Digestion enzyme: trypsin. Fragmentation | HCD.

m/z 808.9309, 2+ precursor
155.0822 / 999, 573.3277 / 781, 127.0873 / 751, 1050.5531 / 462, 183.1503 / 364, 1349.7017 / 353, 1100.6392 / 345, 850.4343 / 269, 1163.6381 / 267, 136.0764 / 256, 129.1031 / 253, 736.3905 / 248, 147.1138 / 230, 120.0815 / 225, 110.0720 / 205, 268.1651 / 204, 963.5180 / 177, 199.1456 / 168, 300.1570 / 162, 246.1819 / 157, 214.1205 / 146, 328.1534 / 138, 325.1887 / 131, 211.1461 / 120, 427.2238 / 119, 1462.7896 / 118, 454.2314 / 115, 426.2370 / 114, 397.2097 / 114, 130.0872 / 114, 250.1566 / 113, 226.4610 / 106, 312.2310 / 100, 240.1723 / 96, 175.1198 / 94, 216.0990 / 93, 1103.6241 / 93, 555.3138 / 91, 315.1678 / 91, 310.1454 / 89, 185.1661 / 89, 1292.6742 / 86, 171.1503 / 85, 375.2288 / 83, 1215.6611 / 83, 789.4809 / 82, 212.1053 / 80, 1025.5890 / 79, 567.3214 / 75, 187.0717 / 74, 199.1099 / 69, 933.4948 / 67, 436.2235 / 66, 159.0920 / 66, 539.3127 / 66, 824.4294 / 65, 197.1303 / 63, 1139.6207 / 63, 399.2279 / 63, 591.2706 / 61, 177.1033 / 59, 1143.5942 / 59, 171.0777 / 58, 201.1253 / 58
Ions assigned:
m/z 127.0873: a2
m/z 129.1031: y1-H2O
m/z 130.0872: y1-NH3
m/z 136.0764: Imm-Y
m/z 147.1138: y1
m/z 155.0822: b2
m/z 183.1503: int PL-CO
m/z 187.0717: int GE
m/z 199.1099: int PT
m/z 201.1253: int LS
m/z 211.1461: int PL
m/z 240.1723: a3
m/z 246.1819: y2
m/z 250.1566: b3-H2O
m/z 268.1651: b3
m/z 300.1570: int LGE
m/z 315.1678: int SLN
m/z 325.1887: b4
m/z 328.1534: int PTE
m/z 375.2288: y3
m/z 397.2097: int PLGE
m/z 426.2370: a5
m/z 427.2238: int PTEV
m/z 436.2235: b5-H2O
m/z 454.2314: b5
m/z 555.3138: y5-H2O
m/z 567.3214: b6
m/z 573.3277: y5
m/z 736.3905: y6
m/z 850.4343: y7
m/z 963.5180: y8
m/z 1050.5531: y9
m/z 1163.6381: y10
m/z 1292.6742: y11
m/z 1349.7017: y12
m/z 1462.7896: y13
Ranked matches:
* GPLGELSLNYPTEVK | 99%
Elemental formula: C73H117N17O24 | Precursor mass error: +0.9 ppm | Explained intensity: 74% | Bonds covered: 12 of 14